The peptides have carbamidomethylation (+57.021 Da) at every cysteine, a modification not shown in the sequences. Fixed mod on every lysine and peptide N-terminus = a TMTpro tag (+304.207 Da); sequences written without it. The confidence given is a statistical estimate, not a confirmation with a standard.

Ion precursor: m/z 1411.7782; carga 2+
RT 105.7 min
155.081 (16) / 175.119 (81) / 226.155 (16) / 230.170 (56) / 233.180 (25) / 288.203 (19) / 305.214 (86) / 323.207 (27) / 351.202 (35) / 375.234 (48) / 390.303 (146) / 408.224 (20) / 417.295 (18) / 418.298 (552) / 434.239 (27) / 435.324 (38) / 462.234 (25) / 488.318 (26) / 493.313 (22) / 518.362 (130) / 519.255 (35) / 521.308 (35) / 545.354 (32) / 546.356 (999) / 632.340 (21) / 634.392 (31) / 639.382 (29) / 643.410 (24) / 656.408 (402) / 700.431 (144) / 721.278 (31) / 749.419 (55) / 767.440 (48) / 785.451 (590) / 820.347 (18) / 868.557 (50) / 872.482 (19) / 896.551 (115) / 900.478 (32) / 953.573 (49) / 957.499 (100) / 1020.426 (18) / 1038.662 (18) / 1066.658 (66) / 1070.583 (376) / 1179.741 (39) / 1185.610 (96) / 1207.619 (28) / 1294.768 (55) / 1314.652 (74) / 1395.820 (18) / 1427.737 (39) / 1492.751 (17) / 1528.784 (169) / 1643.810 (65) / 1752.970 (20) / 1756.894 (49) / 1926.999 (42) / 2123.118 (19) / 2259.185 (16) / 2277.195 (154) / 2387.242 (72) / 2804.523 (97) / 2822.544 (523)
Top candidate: LQPGPVGLLDTIEDLGDEPALSLR 99%
Modifications: only the fixed ones | Calculated monoisotopic mass: 2821.5398 Da | Mass error: +0.7 ppm | Bonds covered: 21 of 23 | Stretches of unproven order: P5-V6, P19-A20
Fragment matches:
  155.081 int. PG
  175.119 y1
  288.203 y2
  305.214 whole tag
  351.202 int. PGPV
  375.234 y3
  390.303 a1
  408.224 int. PGPVG
  418.298 b1
  488.318 y4
  518.362 a2
  521.308 int. PGPVGL
  546.356 b2
  639.382 y6-NH3
  643.410 b3
  656.408 y6
  700.431 b4
  767.440 y7-H2O
  785.451 y7
  868.557 a6
  896.551 b6
  900.478 y8
  953.573 b7
  957.499 y9
  1038.662 a8
  1066.658 b8
  1070.583 y10
  1179.741 b9
  1185.610 y11
  1294.768 b10
  1314.652 y12
  1395.820 b11
  1427.737 y13
  1528.784 y14
  1643.810 y15
  1752.970 b14
  1756.894 y16
  1926.999 y18
  2123.118 y20
  2259.185 y22-H2O
  2277.195 y22
  2387.242 y23-H2O
  2822.544 precursor

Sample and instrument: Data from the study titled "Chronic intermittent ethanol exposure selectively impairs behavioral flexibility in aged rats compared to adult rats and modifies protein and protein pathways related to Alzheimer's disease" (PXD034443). The sample was taken from Rattus norvegicus. Conditions of this sample: material: hippocampus; time: young adult (8 weeks old at start); tmt mix: ethanol gavage and water gavage rats; fraction: 22. enzyme=trypsin. The data come from Q Exactive HF.